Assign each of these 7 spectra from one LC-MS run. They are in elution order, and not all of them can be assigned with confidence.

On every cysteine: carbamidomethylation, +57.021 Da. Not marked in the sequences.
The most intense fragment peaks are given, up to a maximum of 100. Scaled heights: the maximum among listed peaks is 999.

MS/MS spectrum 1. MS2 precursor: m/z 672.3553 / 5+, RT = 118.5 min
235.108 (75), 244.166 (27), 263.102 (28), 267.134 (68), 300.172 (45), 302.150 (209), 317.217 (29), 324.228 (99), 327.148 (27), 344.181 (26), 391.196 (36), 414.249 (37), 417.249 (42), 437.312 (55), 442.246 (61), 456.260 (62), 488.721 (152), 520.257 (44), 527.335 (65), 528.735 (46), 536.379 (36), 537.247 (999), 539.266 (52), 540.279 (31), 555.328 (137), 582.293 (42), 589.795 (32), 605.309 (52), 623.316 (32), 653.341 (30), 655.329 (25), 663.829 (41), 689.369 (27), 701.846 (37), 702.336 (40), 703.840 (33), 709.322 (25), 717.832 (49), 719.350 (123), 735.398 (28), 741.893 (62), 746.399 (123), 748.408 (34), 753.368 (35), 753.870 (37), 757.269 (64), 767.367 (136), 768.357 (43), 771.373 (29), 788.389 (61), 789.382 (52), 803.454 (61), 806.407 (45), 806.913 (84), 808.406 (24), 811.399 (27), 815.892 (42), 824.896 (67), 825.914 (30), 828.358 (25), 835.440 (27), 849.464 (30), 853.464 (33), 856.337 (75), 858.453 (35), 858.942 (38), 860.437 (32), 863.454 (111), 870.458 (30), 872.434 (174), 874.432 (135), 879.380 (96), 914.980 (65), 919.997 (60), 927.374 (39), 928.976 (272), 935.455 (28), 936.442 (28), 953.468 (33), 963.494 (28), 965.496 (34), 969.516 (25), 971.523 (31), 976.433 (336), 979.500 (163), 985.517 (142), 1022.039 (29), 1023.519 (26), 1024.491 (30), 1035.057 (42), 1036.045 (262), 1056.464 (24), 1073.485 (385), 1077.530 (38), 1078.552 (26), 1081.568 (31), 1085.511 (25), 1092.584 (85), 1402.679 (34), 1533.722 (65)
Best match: TLMGSVSDYVLHHAHVPIIIVPPCNCQVAK selected as M+2 (90%)
Matched intensity: 44%
Cleavages seen: 11 of 29
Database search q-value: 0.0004
Protein's organism: Nematostella vectensis
Ion assignments:
m/z 537.25: y9++
m/z 1073.49: y9
m/z 976.43: y8
m/z 1036.05: b19++
m/z 979.50: b18++
m/z 488.72: y8++
m/z 874.43: b16++
m/z 719.35: y6
m/z 324.23: int(PII)
m/z 879.38: y7
m/z 1092.58: b20++
m/z 824.90: b15++
m/z 437.31: int(PIII)
m/z 605.31: y5
m/z 528.74: y9-NH3++
m/z 815.89: b15-H2O++
m/z 536.38: int(PIIIV)
m/z 653.34: b18+++
m/z 317.22: y3
m/z 1056.46: y9-NH3

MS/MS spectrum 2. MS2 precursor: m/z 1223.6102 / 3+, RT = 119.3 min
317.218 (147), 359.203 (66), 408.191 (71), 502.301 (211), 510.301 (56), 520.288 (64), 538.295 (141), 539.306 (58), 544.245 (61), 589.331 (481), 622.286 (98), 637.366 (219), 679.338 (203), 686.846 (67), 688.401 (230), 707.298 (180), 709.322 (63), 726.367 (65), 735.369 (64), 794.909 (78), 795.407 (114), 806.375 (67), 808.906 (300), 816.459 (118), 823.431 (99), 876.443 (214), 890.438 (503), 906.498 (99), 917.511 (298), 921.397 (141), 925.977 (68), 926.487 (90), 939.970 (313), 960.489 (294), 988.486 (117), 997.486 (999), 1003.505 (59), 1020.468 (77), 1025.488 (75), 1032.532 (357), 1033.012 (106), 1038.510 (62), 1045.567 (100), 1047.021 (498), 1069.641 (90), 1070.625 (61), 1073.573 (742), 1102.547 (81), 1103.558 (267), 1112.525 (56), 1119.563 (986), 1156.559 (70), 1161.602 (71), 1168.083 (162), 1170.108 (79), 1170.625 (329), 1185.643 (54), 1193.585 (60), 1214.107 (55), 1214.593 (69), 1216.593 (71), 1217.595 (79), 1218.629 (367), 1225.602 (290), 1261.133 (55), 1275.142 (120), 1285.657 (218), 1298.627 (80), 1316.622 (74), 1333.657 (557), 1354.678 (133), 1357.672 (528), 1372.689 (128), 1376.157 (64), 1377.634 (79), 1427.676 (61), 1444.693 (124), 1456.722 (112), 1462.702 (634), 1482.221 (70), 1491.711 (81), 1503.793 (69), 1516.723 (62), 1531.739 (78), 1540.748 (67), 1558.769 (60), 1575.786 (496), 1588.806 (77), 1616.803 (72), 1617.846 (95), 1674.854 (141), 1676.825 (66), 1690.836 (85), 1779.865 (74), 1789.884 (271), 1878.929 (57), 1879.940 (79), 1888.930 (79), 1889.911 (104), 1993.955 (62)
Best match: VSITHVGEHLPDSPFYVDVLEDVSDTQVSGQGLK selected as M+1 (99%)
Matched intensity: 76%
Cleavages seen: 25 of 33
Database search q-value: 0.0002
Protein's organism: Nematostella vectensis
Ion assignments:
m/z 997.49: b18++
m/z 1119.56: y11
m/z 1073.57: b10
m/z 1462.70: y14
m/z 1333.66: y13
m/z 890.44: b16++
m/z 1047.02: b19++
m/z 1575.79: y15
m/z 589.33: y6
m/z 1218.63: y12
m/z 1032.53: y10
m/z 1170.63: b11
m/z 939.97: b17++
m/z 808.91: b15++
m/z 917.51: y9
m/z 960.49: b9
m/z 1225.60: b22++
m/z 1789.88: y17
m/z 1103.56: b20++
m/z 688.40: y7
m/z 637.37: b6
m/z 1285.66: b12
m/z 502.30: y5
m/z 707.30: int(PDSPFY)
m/z 1168.08: b21++
m/z 317.22: y3
m/z 1674.85: y16
m/z 538.30: b5
m/z 1354.68: y25++
m/z 1372.69: b13
m/z 1444.69: y14-H2O
m/z 1275.14: b23++
m/z 816.46: y8
m/z 988.49: b18-H2O++
m/z 823.43: b8
m/z 622.29: int(PFYVD)
m/z 1102.55: y11-NH3
m/z 1888.93: y18
m/z 1217.60: prec-NH3+++
m/z 1879.94: b17 isotope
m/z 1531.74: b28-NH3++
m/z 1588.81: a15
m/z 1779.87: b16
m/z 1316.62: y13-NH3
m/z 1616.80: b15
m/z 1216.59: b22-H2O++
m/z 408.19: int(PFY)
m/z 686.85: b13++
m/z 726.37: b14-H2O++
m/z 1376.16: b25++
m/z 520.29: b5-H2O
m/z 735.37: b14++
m/z 1993.96: b18
m/z 1558.77: y15-NH3
m/z 1878.93: b17
m/z 510.30: a5

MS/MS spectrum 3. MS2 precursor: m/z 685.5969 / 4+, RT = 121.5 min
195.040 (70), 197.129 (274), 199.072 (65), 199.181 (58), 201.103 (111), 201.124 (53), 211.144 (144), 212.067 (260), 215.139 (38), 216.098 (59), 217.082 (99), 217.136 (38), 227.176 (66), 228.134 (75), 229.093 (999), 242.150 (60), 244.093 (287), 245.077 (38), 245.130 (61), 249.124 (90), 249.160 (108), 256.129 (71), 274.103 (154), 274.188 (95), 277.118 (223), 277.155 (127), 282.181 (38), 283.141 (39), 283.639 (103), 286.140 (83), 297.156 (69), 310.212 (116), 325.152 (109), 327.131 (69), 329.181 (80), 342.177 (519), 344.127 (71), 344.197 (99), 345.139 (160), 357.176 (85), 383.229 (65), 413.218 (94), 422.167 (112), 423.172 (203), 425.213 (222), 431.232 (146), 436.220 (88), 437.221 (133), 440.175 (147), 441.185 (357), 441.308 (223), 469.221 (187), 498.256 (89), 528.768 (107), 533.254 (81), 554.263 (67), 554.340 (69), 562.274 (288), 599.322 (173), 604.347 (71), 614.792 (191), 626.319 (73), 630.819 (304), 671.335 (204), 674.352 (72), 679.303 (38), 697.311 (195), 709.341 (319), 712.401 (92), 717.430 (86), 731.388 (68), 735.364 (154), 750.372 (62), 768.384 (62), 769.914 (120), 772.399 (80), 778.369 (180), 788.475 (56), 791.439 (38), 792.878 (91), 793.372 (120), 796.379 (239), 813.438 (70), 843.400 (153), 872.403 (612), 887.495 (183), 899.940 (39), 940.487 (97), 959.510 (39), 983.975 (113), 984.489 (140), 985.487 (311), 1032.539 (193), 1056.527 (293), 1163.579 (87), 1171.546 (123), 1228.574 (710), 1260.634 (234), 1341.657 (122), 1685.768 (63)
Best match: NNIPVFSPAITDGAIGDAIYFHSYR selected as M+1 (99%)
Matched intensity: 58%
Cleavages seen: 16 of 24
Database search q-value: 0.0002
Protein's organism: Nematostella vectensis
Ion assignments:
m/z 229.09: b2
m/z 1228.57: y10
m/z 872.40: y6
m/z 342.18: b3
m/z 709.34: y5
m/z 985.49: y7
m/z 1056.53: y8
m/z 562.27: y4
m/z 244.09: int(DGA)
m/z 197.13: int(PV)
m/z 212.07: b2-NH3
m/z 425.21: y3
m/z 671.34: y11++
m/z 614.79: y10++
m/z 599.32: int(PVFSPA)
m/z 345.14: int(TDGA)
m/z 274.10: int(TDG)
m/z 735.36: y13++
m/z 843.40: y15++
m/z 431.23: int(PVFS)
m/z 211.14: int(IP)
m/z 277.16: int(IY)
m/z 1171.55: y9
m/z 1341.66: y11
m/z 310.21: int(IPV)
m/z 325.15: b3-NH3
m/z 249.16: int(IY-CO)
m/z 528.77: y8++
m/z 217.08: int(TD)
m/z 344.20: int(PVF)
m/z 940.49: b9
m/z 792.88: y14++
m/z 498.26: int(PAITD)
m/z 357.18: int(DGAI)
m/z 286.14: int(IGD)
m/z 772.40: b7
m/z 228.13: int(NI)
m/z 256.13: int(SPA)
m/z 199.07: int(TD-H2O)
m/z 383.23: int(PAIT)
m/z 242.15: int(GAI)
m/z 899.94: y16++
m/z 215.14: int(IT)
m/z 282.18: int(PAI)

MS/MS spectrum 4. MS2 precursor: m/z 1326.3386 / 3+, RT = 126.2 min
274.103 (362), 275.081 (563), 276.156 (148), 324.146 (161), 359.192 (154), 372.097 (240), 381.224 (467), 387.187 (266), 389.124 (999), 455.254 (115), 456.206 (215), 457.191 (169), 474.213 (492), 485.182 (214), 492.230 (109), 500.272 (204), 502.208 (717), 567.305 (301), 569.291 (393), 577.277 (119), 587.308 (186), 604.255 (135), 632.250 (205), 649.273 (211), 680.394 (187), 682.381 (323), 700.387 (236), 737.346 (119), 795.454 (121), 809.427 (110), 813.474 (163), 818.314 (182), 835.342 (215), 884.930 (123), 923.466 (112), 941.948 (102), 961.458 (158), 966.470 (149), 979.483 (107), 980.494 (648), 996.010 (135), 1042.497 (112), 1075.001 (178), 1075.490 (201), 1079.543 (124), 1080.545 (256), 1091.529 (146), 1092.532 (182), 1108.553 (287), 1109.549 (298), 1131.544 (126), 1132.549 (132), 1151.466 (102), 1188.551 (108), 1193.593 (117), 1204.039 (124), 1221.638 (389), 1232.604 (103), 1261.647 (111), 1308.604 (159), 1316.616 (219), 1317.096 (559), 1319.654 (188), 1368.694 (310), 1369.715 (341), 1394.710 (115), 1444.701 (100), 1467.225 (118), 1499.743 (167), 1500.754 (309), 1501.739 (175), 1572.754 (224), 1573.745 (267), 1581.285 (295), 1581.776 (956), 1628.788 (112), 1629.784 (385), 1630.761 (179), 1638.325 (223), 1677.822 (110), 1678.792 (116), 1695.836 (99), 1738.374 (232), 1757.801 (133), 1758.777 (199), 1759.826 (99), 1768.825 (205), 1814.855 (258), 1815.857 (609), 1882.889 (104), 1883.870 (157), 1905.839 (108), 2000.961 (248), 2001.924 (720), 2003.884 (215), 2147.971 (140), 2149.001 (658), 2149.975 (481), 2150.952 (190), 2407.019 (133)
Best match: TGDLISLLPDQHVFEIISIN[+0.9840]PNTHSTAVNNGALTDEK selected as M+2 (65%); alternatively TGDLISLLPDQ[+0.9840]HVFEIISINPNTHSTAVNNGALTDEK selected as M+2 (20%)
Protein's organism: Nematostella vectensis
Ion assignments, assuming the first:
m/z 1581.78: y29++
m/z 474.21: y4-H2O
m/z 569.29: b6-H2O
m/z 1629.78: y30-NH3++
m/z 274.10: b3
m/z 682.38: b7-H2O
m/z 387.19: b4
m/z 700.39: b7
m/z 1738.37: y32++
m/z 1572.75: y29-H2O++
m/z 1638.33: y30++
m/z 1768.83: y17
m/z 500.27: b5
m/z 1319.65: y13
m/z 587.31: b6
m/z 813.47: b8
m/z 961.46: y9
m/z 1883.87: y18
m/z 359.19: a4
m/z 276.16: y2
m/z 884.93: y17++
m/z 795.45: b8-H2O
m/z 577.28: int(PDQHV)
m/z 1467.23: y27-NH3++
m/z 1042.50: y20++
m/z 492.23: y4
m/z 1232.60: y12

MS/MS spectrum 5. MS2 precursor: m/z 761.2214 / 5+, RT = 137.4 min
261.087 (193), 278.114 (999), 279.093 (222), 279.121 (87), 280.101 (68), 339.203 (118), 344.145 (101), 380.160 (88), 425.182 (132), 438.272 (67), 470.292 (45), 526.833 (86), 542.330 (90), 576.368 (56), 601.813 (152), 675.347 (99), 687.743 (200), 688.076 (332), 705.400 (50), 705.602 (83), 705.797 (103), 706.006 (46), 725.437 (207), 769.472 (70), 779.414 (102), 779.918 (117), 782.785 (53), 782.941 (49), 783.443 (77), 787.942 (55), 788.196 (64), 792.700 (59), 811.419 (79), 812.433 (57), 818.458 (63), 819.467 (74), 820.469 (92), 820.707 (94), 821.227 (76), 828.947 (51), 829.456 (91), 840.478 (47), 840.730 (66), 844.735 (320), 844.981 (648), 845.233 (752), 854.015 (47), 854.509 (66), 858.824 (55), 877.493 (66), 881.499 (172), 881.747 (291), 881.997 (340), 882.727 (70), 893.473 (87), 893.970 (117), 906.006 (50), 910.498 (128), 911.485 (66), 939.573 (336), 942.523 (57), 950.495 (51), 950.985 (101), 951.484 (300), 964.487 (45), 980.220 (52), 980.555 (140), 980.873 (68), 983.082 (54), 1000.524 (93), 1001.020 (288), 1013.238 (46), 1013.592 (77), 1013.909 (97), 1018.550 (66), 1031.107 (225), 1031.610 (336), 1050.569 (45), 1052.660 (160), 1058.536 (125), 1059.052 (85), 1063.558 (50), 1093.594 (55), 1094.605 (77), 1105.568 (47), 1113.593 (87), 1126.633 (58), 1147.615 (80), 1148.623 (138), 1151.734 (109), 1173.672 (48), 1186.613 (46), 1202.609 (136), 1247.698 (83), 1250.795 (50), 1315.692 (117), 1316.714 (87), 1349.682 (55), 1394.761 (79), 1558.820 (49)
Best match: YNFPLQVIDHNLGDIPEKEDVLVVLGLARPLQGK selected as M+2 (80%); alternatively YNFPLQVIDHN[+0.9840]LGDIPEKEDVLVVLGLARPLQGK selected as M+1 (5%)
Protein's organism: Nematostella vectensis
Ion assignments, assuming the first:
m/z 278.11: b2
m/z 939.57: y9
m/z 1031.61: y19++ isotope
m/z 688.08: y19+++ isotope
m/z 1031.11: y19++
m/z 725.44: y20+++
m/z 687.74: y19+++
m/z 261.09: b2-NH3
m/z 1052.66: y10
m/z 980.56: y27+++ isotope
m/z 425.18: b3
m/z 339.20: int(PLQ)
m/z 1151.73: y11
m/z 705.80: y32^5 2nd isotope
m/z 344.15: int(EDV)
m/z 542.33: y5
m/z 526.83: y10++
m/z 705.60: y32^5 isotope
m/z 769.47: y7
m/z 438.27: int(PLQV)
m/z 854.51: y16++ isotope
m/z 942.52: y26+++
m/z 576.37: y11++
m/z 782.79: y22+++
m/z 980.22: y27+++
m/z 705.40: y32^5
m/z 1250.80: y12
m/z 1173.67: y22++
m/z 854.02: y16++
m/z 1013.24: y28+++
m/z 470.29: y9++

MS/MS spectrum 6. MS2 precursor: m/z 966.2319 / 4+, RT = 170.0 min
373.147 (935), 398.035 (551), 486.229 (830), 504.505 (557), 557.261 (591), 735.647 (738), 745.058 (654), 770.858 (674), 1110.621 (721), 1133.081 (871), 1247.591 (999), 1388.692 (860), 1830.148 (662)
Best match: WDALIADDAIALVEFDMREPLTIGSTFIPHDMTR selected as M+2 (60%)
Ion assignments:
m/z 373.15: b3
m/z 1388.69: y24++
m/z 486.23: b4

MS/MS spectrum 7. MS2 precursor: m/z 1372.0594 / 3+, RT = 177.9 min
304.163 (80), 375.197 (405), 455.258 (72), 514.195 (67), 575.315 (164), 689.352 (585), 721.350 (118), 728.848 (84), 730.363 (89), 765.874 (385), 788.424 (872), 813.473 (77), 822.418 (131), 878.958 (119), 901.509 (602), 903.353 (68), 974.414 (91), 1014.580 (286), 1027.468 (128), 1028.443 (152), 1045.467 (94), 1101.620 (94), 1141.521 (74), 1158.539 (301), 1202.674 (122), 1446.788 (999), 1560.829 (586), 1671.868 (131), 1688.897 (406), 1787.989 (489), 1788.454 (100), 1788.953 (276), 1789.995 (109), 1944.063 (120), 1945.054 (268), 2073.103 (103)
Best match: EAAMESLNQAISTLALLDVAGAGVVQNPFTSLIVNSIAER selected as M+1 (90%)
Matched intensity: 80%
Cleavages seen: 17 of 39
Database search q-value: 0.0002
Protein's organism: Nematostella vectensis
Ion assignments:
m/z 1446.79: y13
m/z 788.42: y7
m/z 901.51: y8
m/z 1560.83: y14
m/z 689.35: y6
m/z 1787.99: y16
m/z 1688.90: y15
m/z 375.20: y3
m/z 1158.54: b11
m/z 1014.58: y9
m/z 1945.05: y18 isotope
m/z 575.32: y5
m/z 1028.44: b10-NH3
m/z 1671.87: y15-NH3
m/z 1027.47: b10-H2O
m/z 1202.67: y11
m/z 1944.06: y18
m/z 1045.47: b10
m/z 1101.62: y10
m/z 974.41: b9
m/z 304.16: y2
m/z 1141.52: b11-NH3
m/z 514.20: b5-H2O

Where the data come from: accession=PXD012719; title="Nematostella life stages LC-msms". The sample is from Nematostella vectensis. Protease for the digest: trypsin. Precursors were fragmented using HCD; instrument: Q Exactive.